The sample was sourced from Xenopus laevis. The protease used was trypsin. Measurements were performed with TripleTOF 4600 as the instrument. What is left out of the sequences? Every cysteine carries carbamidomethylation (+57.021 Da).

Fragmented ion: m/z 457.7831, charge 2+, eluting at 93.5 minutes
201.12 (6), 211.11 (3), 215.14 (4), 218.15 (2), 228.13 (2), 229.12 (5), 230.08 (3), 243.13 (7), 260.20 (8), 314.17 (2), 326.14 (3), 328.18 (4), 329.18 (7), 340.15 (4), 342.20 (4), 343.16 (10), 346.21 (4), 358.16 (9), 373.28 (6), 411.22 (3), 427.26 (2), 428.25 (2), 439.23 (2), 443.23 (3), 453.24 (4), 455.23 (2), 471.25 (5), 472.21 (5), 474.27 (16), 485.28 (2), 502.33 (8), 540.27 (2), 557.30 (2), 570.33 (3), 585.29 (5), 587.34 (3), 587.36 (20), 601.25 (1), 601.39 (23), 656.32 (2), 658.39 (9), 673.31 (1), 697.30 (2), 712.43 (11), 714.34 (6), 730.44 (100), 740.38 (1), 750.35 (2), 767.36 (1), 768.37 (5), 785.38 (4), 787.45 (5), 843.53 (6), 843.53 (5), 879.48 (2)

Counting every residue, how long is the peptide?
A total of 8 residues.

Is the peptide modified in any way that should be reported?
No.

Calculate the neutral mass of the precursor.
913.552 Da; that is (m/z − 1.00728) times 2.

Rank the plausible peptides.
ALEVELLK
ID confidence: 0.99

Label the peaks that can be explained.
215.14 -> internal LE-CO, 243.13 -> internal LE, 260.20 -> y2, 314.17 -> b3, 340.15 -> internal EVE-H2O, 342.20 -> internal LEV, 358.16 -> internal EVE, 373.28 -> y3, 471.25 -> internal LEVE, 502.33 -> y4, 601.39 -> y5, 712.43 -> y6-H2O, 730.44 -> y6, 843.53 -> y7

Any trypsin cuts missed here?
None present.

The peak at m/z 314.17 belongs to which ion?
m/z 314.17 corresponds to b3, i.e. the first 3 residues (ALE), charge 1+.